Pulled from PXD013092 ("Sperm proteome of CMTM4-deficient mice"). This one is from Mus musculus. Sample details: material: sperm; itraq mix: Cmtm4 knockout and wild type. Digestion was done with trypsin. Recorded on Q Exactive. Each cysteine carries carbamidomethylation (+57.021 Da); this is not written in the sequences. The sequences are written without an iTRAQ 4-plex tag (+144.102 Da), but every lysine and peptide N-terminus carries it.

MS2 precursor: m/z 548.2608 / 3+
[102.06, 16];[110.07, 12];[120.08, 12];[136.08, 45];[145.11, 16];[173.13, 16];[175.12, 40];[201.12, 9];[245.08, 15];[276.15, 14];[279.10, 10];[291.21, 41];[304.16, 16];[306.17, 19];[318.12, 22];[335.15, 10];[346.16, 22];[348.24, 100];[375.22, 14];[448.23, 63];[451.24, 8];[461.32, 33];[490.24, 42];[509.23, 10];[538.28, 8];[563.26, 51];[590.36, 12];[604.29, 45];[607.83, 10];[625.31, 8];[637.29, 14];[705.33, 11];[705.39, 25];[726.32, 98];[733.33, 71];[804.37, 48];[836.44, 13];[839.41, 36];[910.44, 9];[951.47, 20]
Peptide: GM[Oxidation]PTGEAMVAFESR
Probability: 0.90
Elemental formula: C66[13C]3H111N18[15N]O23S2; Calculated monoisotopic mass: 1641.7613 Da; Share of listed intensity explained: 28%; Cleavages seen: 4 of 13; Source protein: RNA-binding protein 12 (Rbm12, Q8R4X3); Order not shown by the fragments: G1-G5, M8-S13
Peak annotations: 102.06 imm(E) | 120.08 imm(F) | 145.11 tag ion | 175.12 y1 | 604.29 b5 | 705.33 a6 | 733.33 b6 | 804.37 b7 | 839.41 y7 | 910.44 y8